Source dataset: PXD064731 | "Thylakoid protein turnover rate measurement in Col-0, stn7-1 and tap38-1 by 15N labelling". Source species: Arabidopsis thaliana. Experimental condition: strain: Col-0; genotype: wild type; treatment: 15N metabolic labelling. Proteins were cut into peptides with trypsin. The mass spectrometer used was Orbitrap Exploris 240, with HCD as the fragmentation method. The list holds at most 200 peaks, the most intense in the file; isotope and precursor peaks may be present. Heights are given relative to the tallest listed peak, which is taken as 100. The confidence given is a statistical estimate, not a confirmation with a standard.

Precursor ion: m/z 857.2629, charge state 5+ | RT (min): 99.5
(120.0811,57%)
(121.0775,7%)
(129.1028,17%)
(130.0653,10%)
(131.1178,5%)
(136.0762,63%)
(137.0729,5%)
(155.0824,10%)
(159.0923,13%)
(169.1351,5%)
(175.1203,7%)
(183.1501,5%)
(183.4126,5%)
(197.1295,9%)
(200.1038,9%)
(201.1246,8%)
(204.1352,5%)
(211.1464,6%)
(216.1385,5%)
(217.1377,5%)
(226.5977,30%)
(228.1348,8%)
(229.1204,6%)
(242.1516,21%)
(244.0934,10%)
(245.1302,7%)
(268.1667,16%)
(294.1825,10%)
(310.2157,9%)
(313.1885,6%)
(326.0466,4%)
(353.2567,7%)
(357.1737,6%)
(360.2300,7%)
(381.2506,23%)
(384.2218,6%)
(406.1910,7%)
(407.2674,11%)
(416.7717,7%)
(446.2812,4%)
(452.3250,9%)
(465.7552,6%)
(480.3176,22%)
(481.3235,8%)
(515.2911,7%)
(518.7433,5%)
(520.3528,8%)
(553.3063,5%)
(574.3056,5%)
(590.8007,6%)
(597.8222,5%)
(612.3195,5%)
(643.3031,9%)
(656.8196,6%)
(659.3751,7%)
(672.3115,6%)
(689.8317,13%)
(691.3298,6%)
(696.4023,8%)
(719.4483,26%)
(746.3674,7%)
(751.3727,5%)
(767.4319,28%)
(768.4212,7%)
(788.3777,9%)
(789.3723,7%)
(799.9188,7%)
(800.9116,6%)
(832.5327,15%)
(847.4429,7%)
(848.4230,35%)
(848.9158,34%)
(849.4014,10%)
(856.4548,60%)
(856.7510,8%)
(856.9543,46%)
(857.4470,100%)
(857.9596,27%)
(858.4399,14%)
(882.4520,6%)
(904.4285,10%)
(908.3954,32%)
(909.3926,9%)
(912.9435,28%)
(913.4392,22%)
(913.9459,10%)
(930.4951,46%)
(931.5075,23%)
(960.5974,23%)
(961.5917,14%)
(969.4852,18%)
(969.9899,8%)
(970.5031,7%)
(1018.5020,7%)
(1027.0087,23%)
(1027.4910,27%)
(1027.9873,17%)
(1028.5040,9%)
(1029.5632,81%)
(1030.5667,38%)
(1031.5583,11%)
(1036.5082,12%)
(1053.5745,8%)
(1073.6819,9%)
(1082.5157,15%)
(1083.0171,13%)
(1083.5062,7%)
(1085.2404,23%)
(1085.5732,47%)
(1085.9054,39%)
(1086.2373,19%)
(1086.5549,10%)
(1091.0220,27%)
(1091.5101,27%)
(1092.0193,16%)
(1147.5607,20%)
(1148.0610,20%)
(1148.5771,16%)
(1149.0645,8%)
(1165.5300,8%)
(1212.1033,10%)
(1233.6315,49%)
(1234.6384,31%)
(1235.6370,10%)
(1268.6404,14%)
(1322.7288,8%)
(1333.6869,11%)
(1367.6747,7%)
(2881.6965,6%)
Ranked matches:
* KLDPLEAYVPPVILAQLQIQDLEGFLNVEKPEFEAC(+57.02)R: 99%
Elemental formula: C196H309N47O58S
Share of listed intensity explained: 48%
Cleavages seen: 19 of 36
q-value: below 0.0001
Peak identities: 120.08 -> F immonium | 136.08 -> Y immonium | 169.14 -> internal-VP-CO | 175.12 -> y1 | 183.15 -> internal-PL-CO | 197.13 -> internal-VP | 200.10 -> internal-AQ | 201.12 -> internal-LD-CO | 211.15 -> internal-PL | 228.13 -> internal-LN | 229.12 -> internal-LD | 242.15 -> internal-QL | 244.09 -> internal-QD | 294.18 -> internal-VPP | 310.22 -> internal-PVI | 313.19 -> internal-LAQ | 384.22 -> b7 2+ | 406.19 -> y3 | 407.27 -> internal-PPVI | 465.76 -> b8 2+ | 515.29 -> b9 2+ | 518.74 -> y8 2+ | 520.35 -> internal-PPVIL | 689.83 -> y11 2+ | 696.40 -> b6 | 746.37 -> y12 2+ | 767.43 -> b7 | 848.42 -> y14 2+ | 904.43 -> y15-NH3 2+ | 908.40 -> y7 | 909.39 -> y7 isotope | 912.94 -> y15 2+ | 913.44 -> y15 2+ isotope | 913.95 -> y15 2+ 2nd isotope | 930.50 -> b8 | 969.49 -> y16 2+ | 969.99 -> y16 2+ isotope | 1018.50 -> y8-H2O | 1027.01 -> y17 2+ | 1029.56 -> b9 | 1030.57 -> b9 isotope | 1036.51 -> y8 | 1082.52 -> y18-NH3 2+ | 1083.02 -> y18-NH3 2+ isotope | 1085.24 -> y28 3+ | 1085.57 -> y28 3+ isotope | 1085.91 -> y28 3+ 2nd isotope | 1086.24 -> y28 3+ 3rd isotope | 1091.02 -> y18 2+ | 1147.56 -> y19 2+ | 1148.06 -> y19 2+ isotope | 1165.53 -> y9 | 1322.73 -> b12 | 1367.67 -> y23 2+